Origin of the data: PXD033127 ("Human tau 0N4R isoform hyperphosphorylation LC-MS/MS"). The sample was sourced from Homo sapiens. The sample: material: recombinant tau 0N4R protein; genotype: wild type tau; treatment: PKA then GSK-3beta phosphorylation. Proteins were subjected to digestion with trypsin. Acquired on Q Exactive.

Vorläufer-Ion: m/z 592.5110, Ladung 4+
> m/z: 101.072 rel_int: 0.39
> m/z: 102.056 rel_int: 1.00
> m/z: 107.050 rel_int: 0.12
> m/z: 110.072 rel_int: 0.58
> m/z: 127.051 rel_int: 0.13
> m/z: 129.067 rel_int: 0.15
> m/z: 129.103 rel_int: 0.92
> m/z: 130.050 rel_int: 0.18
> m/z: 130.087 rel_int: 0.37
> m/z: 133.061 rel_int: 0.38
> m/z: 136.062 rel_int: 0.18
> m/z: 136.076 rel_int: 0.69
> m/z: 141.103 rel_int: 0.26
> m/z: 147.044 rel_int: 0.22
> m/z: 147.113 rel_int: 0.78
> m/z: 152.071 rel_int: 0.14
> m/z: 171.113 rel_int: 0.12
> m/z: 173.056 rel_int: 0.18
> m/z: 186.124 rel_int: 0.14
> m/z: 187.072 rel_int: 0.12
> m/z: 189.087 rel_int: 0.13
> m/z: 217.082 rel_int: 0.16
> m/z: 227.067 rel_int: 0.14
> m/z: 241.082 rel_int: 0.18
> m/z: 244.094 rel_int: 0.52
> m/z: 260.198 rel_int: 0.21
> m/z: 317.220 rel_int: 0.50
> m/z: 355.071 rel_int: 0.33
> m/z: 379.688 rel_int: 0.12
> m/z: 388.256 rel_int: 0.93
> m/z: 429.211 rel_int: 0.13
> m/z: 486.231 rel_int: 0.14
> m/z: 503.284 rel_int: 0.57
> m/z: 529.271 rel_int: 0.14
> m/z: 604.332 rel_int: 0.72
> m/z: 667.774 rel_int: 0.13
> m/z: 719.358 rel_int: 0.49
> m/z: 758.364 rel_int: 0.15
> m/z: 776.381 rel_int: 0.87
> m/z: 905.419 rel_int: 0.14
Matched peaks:
147.113: y1
260.198: y2
317.220: y3
388.256: y4
503.284: y5
604.332: y6
719.358: y7
776.381: y8
905.419: y9
186.124: b1
429.211: b3
486.231: b4
667.774: b11^2
129.103: y1-H2O
130.087: y1-NH3
758.364: y8-H2O
379.688: y8-H2O^2
129.067: internal AG
171.113: internal GL
173.056: internal GD
187.072: internal EG
189.087: internal DT-CO
217.082: internal DT
244.094: internal DQ
101.072: imm(Q)
102.056: imm(E)
110.072: imm(H)
136.076: imm(Y)
Call: [Carbamidomethyl]-KDQGGYTM[Oxidation]HQDQEGDTDAGLK, probability 60% / K[Carbamidomethyl]DQGGYTM[Oxidation]HQDQEGDTDAGLK, probability 10% / anything else, probability 30%
Observed mass: 2366.015 Da